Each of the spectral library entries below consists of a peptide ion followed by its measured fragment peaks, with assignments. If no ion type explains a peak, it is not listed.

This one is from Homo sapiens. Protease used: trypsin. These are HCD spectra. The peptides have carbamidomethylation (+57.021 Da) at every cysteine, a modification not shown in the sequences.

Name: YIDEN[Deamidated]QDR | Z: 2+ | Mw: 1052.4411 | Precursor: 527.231
| mz | height | Ion |
| --- | --- | --- |
| 101.072 | 2 | immonium Q |
| 102.055 | 13 | immonium E |
| 136.076 | 100 | immonium Y |
| 158.093 | 2 | y1-NH3 |
| 175.119 | 18 | y1 |
| 201.124 | 3 | int(ID-CO) |
| 217.082 | 6 | int(DE-CO) |
| 227.066 | 4 | int(DE-H2O) |
| 229.118 | 1 | int(ID) |
| 245.076 | 9 | int(DE) |
| 249.159 | 45 | a2 |
| 277.154 | 3 | b2 |
| 290.145 | 1 | y2 |
| 418.204 | 36 | y3 |
| 516.207 | 1 | y4-NH3 |
| 533.231 | 12 | y4 |
| 644.261 | 4 | y5-H2O |
| 662.272 | 19 | y5 |
| 760.269 | 3 | y6-NH3 |
| 777.301 | 35 | y6 |
| 890.382 | 6 | y7 |
END
Match confidence: high
Other candidates: YIDENQ[Deamidated]DR [very low]

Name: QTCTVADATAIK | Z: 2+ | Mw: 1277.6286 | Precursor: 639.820
| mz | height | Ion |
| --- | --- | --- |
| 101.071 | 20 | a1 |
| 129.102 | 66 | y1-H2O |
| 130.086 | 29 | y1-NH3 |
| 133.043 | 29 | immonium C(cam) |
| 147.112 | 46 | y1 |
| 212.103 | 25 | b2-H2O |
| 213.087 | 8 | b2-NH3 |
| 230.113 | 7 | b2 |
| 260.196 | 23 | y2 |
| 331.233 | 18 | y3 |
| 373.118 | 8 | b3-NH3 |
| 474.165 | 8 | b4-NH3 |
| 503.318 | 29 | y5 |
| 525.262 | 14 | y10(2+) |
| 618.345 | 31 | y6 |
| 630.815 | 65 | prec-H2O(2+) |
| 689.382 | 100 | y7 |
| 758.309 | 14 | b7-H2O |
| 788.450 | 51 | y8 |
| 889.501 | 36 | y9 |
END
Match confidence: very high